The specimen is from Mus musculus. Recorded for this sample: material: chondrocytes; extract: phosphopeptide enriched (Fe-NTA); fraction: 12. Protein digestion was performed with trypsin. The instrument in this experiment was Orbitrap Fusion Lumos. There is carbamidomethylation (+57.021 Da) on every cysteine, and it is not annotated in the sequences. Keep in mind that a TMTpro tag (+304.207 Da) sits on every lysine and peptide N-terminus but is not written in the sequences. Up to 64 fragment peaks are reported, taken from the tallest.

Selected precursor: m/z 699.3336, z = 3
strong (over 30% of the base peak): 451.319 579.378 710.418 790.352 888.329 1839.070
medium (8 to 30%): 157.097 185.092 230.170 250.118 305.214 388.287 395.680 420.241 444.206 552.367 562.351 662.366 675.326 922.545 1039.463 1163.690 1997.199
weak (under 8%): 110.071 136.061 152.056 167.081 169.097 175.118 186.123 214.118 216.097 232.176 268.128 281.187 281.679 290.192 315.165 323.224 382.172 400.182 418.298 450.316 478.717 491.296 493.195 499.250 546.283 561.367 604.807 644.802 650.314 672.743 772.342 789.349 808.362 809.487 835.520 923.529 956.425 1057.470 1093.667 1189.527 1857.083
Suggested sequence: DGS[+79.9663]EDPSTNVMQK
Chance of being right: 99%
Close rivals: none in contention
PTMs: phosphorylation on S3 | Molecular formula: C71[13C]14H141N18[15N]4O34PS | Monoisotopic mass: 2094.9790 Da | Bonds covered: 7 of 12 | Protein's organism: Mus musculus | Order taken from the database: G2-D5, P6-T8
Ions assigned: 157.10 -> PS-CO internal | 167.08 -> PS-H2O internal | 185.09 -> PS internal | 186.12 -> NV-CO internal | 214.12 -> NV internal | 216.10 -> TN internal | 281.68 -> y2-NH3^2 | 290.19 -> y2^2 | 305.21 -> intact tag | 315.17 -> TNV internal | 400.18 -> PSTN internal | 420.24 -> b1 | 451.32 -> y1 | 499.25 -> PSTNV internal | 546.28 -> b3-H3PO4 | 561.37 -> y2-H2O | 562.35 -> y2-NH3 | 579.38 -> y2 | 675.33 -> b4-H3PO4 | 710.42 -> y3 | 790.35 -> b5-H3PO4 | 809.49 -> y4 | 888.33 -> b5 | 923.53 -> y5 | 1189.53 -> b9-H3PO4